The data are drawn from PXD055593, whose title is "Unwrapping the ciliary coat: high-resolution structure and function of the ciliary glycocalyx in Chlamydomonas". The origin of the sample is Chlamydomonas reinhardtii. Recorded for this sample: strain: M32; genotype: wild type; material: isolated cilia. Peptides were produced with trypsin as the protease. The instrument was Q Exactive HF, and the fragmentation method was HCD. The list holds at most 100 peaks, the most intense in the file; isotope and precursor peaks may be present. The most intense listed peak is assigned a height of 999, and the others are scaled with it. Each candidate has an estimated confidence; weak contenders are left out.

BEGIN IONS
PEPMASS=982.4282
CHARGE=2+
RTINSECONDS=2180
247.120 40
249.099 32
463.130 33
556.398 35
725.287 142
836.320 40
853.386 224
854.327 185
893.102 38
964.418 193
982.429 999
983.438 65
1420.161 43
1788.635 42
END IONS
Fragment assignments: no ion series assigned
Best match: none found
Observed mass: 1962.842 Da